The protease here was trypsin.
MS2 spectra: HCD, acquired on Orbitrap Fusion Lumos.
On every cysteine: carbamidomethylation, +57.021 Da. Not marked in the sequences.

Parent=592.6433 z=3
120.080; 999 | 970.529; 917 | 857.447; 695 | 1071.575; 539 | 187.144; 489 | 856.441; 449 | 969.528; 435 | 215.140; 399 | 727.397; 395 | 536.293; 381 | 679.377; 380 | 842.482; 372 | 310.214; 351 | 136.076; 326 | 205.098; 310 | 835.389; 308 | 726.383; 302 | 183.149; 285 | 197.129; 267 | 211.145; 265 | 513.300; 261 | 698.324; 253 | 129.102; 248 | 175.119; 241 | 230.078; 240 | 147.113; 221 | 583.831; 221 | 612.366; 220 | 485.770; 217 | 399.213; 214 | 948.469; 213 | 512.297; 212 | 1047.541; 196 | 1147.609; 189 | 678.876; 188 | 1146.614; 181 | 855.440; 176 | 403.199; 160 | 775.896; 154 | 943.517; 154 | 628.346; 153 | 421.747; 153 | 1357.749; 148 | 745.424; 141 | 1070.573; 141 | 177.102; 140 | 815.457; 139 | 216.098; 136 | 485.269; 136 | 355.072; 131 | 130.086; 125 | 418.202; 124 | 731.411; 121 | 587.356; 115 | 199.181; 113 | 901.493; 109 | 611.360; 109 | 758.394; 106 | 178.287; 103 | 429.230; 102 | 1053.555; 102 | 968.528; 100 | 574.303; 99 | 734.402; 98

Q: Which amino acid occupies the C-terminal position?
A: Residue: lysine (K).

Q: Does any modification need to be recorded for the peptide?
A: No, nothing to report.

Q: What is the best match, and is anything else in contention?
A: FGSQPIVVLHGYEAMK [0.99]

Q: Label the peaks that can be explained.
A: imm. F at 120.080; int(PIV) at 310.214; imm. Y at 136.076; b2+ at 205.098; y7+ at 835.389; y6+ at 698.324; y1-H2O+ at 129.102; y1+ at 147.113; y8+ at 948.469; y9+ at 1047.541; y10+ iso1 at 1147.609; y12++ at 678.876; y10+ at 1146.614; a2+ at 177.102; y1-NH3+ at 130.086; y7++ at 418.202; y13-NH3++ at 734.402

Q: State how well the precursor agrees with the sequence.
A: The calculated m/z is 592.6432, so the error is +0.2 ppm.

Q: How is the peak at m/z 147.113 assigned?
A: m/z 147.113 is due to y1+, that is, the last residue (K), charge 1+.